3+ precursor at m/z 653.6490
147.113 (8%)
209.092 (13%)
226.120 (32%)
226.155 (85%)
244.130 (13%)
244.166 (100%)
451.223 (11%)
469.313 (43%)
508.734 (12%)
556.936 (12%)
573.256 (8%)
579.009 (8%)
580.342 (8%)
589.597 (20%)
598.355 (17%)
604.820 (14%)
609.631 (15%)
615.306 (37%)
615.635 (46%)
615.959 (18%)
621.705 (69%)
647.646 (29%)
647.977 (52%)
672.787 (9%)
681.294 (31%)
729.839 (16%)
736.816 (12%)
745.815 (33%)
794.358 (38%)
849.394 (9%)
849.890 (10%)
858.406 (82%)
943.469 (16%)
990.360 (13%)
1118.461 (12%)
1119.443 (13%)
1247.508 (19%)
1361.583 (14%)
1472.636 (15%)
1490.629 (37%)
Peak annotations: 147.11 -> y_1, 226.12 -> b_2-H2O, 226.16 -> y_2-H2O, 244.13 -> b_2, 244.17 -> y_2, 451.22 -> b_7++, 469.31 -> y_4, 508.73 -> b_8++, 573.26 -> b_9++, 580.34 -> y_5-H2O, 598.36 -> y_5, 615.31 -> y_15+++, 615.64 -> y_15+++ M+1, 647.65 -> p-H2O+++, 647.98 -> p-NH3+++, 672.79 -> b_11-NH3++, 681.29 -> b_11++, 729.84 -> y_12++, 736.82 -> b_12-H2O++, 745.82 -> b_12++, 943.47 -> y_8, 1361.58 -> b_11, 1490.63 -> b_12
Leading candidate: DKKEERDDETDEPKPK (almost certain)
Mods: none; Precursor error: +1.2 ppm; Intensity explained: 64%; Protein match: Cell division cycle and apoptosis regulator protein 1 (CCAR1, Q8IX12); Taxon: Homo sapiens

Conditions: Species: Homo sapiens. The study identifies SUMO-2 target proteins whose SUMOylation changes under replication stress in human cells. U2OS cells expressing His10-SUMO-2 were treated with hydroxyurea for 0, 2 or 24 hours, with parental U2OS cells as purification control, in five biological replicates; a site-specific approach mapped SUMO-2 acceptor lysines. Digestion: trypsin. Frag. method: HCD.